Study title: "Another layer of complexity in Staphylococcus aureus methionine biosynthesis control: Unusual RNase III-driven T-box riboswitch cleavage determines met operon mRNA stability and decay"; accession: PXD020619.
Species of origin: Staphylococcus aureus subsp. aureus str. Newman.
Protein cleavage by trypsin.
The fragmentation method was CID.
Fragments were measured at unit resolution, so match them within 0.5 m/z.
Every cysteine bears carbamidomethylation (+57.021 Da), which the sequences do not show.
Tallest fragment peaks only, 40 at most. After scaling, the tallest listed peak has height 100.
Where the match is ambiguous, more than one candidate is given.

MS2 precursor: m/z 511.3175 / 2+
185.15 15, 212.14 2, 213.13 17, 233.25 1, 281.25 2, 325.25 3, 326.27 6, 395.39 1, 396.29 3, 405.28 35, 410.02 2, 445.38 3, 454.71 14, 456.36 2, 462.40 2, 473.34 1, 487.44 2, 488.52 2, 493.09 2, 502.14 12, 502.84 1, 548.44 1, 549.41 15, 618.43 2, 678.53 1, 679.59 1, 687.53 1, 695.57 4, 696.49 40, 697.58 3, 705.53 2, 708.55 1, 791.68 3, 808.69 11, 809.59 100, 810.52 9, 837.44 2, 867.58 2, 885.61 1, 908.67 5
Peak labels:
809.59  y_7
696.49  y_6
405.28  y_7(2+)
213.13  b_2
185.15  a_2
549.41  y_5
454.71  y_8(2+)
502.14  precursor-H2O(2+)
326.27  b_3
908.67  y_8
791.68  y_7-H2O
396.29  y_7-H2O(2+)
325.25  y_3
462.40  y_4
212.14  y_2
Possible peptides:
1. IVLFSHLGK[+8.0142] (0.99)
Molecular formula: C43[13C]6H80N10[15N]2O11
Intensity explained: 81%
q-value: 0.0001
Source protein: Phosphoglycerate kinase (pgk, A6QF82)
Location: 54-62
Species: Staphylococcus aureus